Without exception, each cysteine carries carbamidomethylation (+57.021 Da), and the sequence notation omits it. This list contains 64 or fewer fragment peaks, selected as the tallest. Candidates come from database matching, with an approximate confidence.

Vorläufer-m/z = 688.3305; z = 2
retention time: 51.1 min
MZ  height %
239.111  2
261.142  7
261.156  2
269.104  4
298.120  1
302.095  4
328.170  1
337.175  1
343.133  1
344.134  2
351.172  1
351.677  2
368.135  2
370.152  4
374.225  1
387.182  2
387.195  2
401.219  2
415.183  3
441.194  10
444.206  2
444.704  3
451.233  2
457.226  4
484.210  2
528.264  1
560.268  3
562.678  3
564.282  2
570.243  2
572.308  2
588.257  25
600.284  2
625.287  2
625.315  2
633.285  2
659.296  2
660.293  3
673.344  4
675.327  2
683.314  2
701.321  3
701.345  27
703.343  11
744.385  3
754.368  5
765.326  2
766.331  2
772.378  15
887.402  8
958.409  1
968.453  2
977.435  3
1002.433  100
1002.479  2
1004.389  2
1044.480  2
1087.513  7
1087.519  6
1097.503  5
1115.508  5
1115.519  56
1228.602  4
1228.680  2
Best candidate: THMAFLADDLLE [high, 99%]
Formula: C61H94N14O20S
Calculated monoisotopic mass: 1374.6490 Da
Mass error: -1.8 ppm
Matched intensity: 76%
Cleavages seen: 10 of 11
Protein: Aminopeptidase (CCNA_02933, A0A0H3CBT6)
Location: 58-69
Peptide ends: one end was not made by the enzyme
Annotated peaks: y2 at 261.14, y3 at 374.23, y6 at 675.33, b2 at 239.11, b3 at 370.15, b4 at 441.19, b5 at 588.26, b6 at 701.35, b6++ at 351.17, b7 at 772.38, b8 at 887.40, b8++ at 444.21, b9 at 1002.43, b10 at 1115.52, b11 at 1228.60, b5-H2O at 570.24, b7-H2O at 754.37, b10-H2O at 1097.50, a6 at 673.34, a7 at 744.39, a10 at 1087.52, int. HM at 269.10, int. ADD at 302.10, int. LADD at 415.18, int. DDLL at 457.23

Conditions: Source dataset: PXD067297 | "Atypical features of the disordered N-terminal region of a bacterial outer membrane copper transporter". The sample derives from Caulobacter vibrioides NA1000. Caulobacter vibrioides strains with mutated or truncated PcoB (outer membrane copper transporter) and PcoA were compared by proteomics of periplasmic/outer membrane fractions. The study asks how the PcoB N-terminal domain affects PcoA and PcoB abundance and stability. Protease for the digest: trypsin. Mass spectrometer used: timsTOF Pro.